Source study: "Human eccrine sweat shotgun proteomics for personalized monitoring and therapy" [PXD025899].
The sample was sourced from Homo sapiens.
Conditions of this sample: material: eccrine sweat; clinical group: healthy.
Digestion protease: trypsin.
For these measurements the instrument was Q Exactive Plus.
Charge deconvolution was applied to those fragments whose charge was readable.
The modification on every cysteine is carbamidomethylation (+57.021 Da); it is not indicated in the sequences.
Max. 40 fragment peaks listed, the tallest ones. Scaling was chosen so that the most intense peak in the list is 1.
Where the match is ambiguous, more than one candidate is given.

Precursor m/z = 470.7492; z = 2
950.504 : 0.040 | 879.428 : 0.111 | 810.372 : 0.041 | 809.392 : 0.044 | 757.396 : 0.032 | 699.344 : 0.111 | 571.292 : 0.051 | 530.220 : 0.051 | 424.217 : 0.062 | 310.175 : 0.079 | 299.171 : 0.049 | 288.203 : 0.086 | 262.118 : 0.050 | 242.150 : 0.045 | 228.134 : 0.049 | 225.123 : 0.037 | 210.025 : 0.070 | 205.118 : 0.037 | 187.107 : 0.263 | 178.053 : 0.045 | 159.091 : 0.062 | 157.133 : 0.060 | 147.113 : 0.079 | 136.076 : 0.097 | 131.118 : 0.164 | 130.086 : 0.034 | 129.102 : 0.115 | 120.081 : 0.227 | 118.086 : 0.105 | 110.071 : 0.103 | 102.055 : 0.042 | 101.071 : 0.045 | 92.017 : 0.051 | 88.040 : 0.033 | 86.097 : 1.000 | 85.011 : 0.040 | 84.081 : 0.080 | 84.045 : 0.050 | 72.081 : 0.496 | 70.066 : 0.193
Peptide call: LQGAFNYK (confidence 99%)
Modified residues: none; Elemental formula: C44H65N11O12; Precursor mass error: +2.6 ppm; Explained intensity: 51%; Backbone bonds with an ion: 6 of 7; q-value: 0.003; Protein match: Prolactin-inducible protein (PIP, P12273); Location: 78-85; Organism: Homo sapiens; Observed mass: 939.484 Da; Specificity: one end was not made by the enzyme; Order not shown by the fragments: L1-Q2
Peak annotations: immonium L/I 86.10, immonium F 120.08, y(1)-H2O 129.10, y(6) 699.34, immonium Y 136.08, immonium K-NH3 84.08, y(1) 147.11, y(2) 310.18, y(3) 424.22, y(4) 571.29, immonium Q-NH3 84.05, int(FN) 262.12, b(3) 299.17, immonium Q 101.07, b(2) 242.15, y(7)-NH3 810.37, b(2)-NH3 225.12, y(1)-NH3 130.09